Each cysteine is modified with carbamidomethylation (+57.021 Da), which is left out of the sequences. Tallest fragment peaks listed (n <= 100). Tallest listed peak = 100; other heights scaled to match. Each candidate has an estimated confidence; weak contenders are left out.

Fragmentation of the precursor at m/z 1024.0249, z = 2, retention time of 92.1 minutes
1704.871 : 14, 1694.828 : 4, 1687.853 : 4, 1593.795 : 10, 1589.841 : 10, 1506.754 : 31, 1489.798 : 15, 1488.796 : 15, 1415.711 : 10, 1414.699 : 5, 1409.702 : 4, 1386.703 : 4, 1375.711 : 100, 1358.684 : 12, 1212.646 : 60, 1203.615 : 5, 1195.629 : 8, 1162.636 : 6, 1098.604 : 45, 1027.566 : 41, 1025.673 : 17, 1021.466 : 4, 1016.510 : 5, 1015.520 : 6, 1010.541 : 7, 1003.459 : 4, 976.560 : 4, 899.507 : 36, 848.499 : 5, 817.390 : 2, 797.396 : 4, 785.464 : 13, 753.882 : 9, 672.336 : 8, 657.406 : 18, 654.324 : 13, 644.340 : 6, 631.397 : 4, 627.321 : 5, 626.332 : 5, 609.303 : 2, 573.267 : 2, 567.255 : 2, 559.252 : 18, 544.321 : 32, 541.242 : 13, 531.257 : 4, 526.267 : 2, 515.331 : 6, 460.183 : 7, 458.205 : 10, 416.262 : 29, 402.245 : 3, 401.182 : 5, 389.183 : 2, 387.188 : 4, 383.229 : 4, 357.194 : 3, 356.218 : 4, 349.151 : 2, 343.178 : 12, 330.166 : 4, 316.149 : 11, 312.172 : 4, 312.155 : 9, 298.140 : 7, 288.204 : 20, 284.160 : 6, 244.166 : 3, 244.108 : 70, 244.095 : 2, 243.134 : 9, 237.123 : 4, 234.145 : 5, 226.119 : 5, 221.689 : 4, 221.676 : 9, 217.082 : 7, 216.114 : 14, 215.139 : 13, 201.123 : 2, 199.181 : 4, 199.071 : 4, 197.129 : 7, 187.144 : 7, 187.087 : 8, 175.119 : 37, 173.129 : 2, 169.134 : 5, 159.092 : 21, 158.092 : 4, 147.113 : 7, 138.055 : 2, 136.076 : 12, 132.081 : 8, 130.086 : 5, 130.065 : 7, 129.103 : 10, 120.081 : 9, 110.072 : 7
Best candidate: GWVDTIYNAQNQLQQLR [almost certain]
Mods: none
Chemical formula: C90H139N27O28
Mass error: +3.4 ppm
Explained intensity: 72%
Backbone bonds with an ion: 15 of 16
Source protein: Pleckstrin homology domain-containing family G member 5 (PLEKHG5, O94827)
Residues: 674-690
Organism: Homo sapiens
Ions assigned: [(1375.71, "y11+"), (244.11, "b2+"), (1212.65, "y10+"), (1098.60, "y9+"), (1027.57, "y8+"), (175.12, "y1+"), (899.51, "y7+"), (544.32, "y4+"), (416.26, "y3+"), (159.09, "immonium W"), (288.20, "y2+"), (657.41, "y5+"), (559.25, "b5+"), (1489.80, "y12+ M+1"), (1488.80, "y12+"), (216.11, "a2+"), (1704.87, "y14+"), (215.14, "TI internal"), (785.46, "y6+"), (654.32, "b6-H2O+"), (541.24, "b5-H2O+"), (1358.68, "y11-NH3+"), (343.18, "b3+"), (136.08, "immonium Y"), (316.15, "VDT internal"), (1589.84, "y13+"), (458.21, "b4+"), (312.16, "DTI-H2O internal"), (1195.63, "y10-NH3+"), (672.34, "b6+"), (1010.54, "y8-NH3+"), (217.08, "DT internal"), (197.13, "TI-H2O internal"), (298.14, "VDT-H2O internal"), (187.14, "TI-CO internal"), (644.34, "a6+"), (401.18, "WVD internal"), (531.26, "a5+"), (199.07, "DT-H2O internal"), (1003.46, "b9-NH3+"), (1687.85, "y14-NH3+"), (158.09, "y1-NH3+"), (330.17, "DTI internal"), (817.39, "b7-H2O+"), (349.15, "YNA internal")]

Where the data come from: Sample species: Homo sapiens. The sample: material: bladder tissue; method: LC-MS/MS, Q Exactive HF. Proteins were cut into peptides with trypsin. Which fragmentation method? HCD.